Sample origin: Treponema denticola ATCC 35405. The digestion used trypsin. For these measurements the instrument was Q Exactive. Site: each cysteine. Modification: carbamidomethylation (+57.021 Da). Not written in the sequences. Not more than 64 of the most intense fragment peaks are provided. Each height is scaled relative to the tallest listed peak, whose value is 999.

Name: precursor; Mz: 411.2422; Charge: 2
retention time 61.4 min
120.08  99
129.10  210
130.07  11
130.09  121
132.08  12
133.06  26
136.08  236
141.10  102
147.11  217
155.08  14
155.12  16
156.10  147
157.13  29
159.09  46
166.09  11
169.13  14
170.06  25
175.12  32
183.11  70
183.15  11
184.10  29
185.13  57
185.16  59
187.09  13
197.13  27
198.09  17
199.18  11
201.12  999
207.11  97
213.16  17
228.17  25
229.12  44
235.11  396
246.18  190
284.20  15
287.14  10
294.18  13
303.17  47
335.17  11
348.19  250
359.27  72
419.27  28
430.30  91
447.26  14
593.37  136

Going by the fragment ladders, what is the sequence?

Neutral mass 820.470 Da (precursor m/z 411.2422, 2+).

y series, reading in from the C-terminus, initial value water plus a proton (19.018):
y1 147.11: +128.09 = K
y2 246.18: +99.07 = V
y3 359.27: +113.09 = L/I
y4 430.30: +71.03 = A
y5 593.37: +163.07 = Y
The last y ion falls 228.11 short of MH+, which corresponds to a gap, perhaps D + L/I, or E + V, or M + P

What the steps support is [gap 228.11]YALVK; they leave the rest open. L is written for L/I.

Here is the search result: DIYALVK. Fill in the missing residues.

DI accounts for the 228.11 gap (calc. 228.111).
The whole peptide comes to 820.469 Da, against 820.470 measured.

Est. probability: 99%
Ions assigned:
mz,ion
147.11,y1
246.18,y2
359.27,y3
430.30,y4
593.37,y5
229.12,b2
129.10,y1-H2O
130.09,y1-NH3
228.17,y2-H2O
201.12,a2
157.13,int(AL-CO)
185.13,int(AL)
185.16,int(LV-CO)
207.11,int(YA-CO)
213.16,int(LV)
235.11,int(YA)
284.20,int(ALV)
348.19,int(IYA)
447.26,int(YALV)
136.08,immonium Y